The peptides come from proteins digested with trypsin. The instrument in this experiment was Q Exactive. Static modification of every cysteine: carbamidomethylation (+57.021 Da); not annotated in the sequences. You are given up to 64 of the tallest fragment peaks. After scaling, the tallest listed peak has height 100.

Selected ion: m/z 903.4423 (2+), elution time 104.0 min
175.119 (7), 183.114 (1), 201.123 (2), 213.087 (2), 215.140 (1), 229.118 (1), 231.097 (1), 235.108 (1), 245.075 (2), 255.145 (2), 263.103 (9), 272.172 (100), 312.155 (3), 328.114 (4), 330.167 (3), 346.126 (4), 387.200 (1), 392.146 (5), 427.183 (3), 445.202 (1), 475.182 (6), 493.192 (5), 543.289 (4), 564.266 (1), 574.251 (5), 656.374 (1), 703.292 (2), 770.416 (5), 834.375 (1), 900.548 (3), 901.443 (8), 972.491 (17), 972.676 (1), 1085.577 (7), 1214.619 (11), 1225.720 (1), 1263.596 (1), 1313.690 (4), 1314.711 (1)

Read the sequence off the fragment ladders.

Precursor m/z = 903.4423, charge = 2+, neutral mass = 1804.870 Da.

Take water plus a proton (19.018) as the start and read the y series from the C-terminus:
y1 175.119: +156.101 = R
y2 272.172: +97.053 = P
y3 387.200: +115.028 = D
y(n) 543.289: +156.089 = perhaps R, or G + V (order unknown)
y(n) 656.374: +113.085 = L/I
y(n) 770.416: +114.042 = N
y(n) 972.491: +202.075 = perhaps A + M, or D + S (order unknown)
y(n) 1085.577: +113.086 = L/I
y(n) 1214.619: +129.042 = E
y(n) 1313.690: +99.071 = V
Taking the last y ion from MH+ leaves 492.19 = an open gap

b-ion ladder, read starting at the N-terminus, from a single proton (1.007):
b2 263.103: +262.096 = perhaps D + F, or M + M (order unknown)
b3 392.146: +129.043 = E
b4 493.192: +101.046 = T
b(n) 1263.596: +770.404 = an open gap

Partial sequence: (262.096 Da)ETVEL(202.075 Da)NL(156.089 Da)DPR. Leu and Ile weigh the same, so both are written L.

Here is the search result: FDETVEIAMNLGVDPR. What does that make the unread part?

The gap of 262.096 is FD, calculated 262.095.
The gap of 202.075 is AM, calculated 202.078.
The gap of 156.089 is GV, calculated 156.090.
The peptide's calculated mass is 1804.867 Da.

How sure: 0.99
Peak assignments: {"y_1": 175.119, "internal TV-H2O": 183.114, "internal TV": 201.123, "internal DP": 213.087, "internal VE": 229.118, "internal ET": 231.097, "a_2": 235.108, "internal DE": 245.075, "y_2-NH3": 255.145, "b_2": 263.103, "y_2": 272.172, "internal VDP": 312.155, "internal DET-H2O": 328.114, "internal ETV": 330.167, "internal DET": 346.126, "y_3": 387.200, "b_3": 392.146, "b_4-H2O": 475.182, "b_4": 493.192, "y_5": 543.289, "b_5-H2O": 574.251, "y_6": 656.374, "b_6-H2O": 703.292, "y_7": 770.416, "y_9": 972.491, "y_10": 1085.577, "y_11": 1214.619, "b_11": 1263.596, "y_12": 1313.690}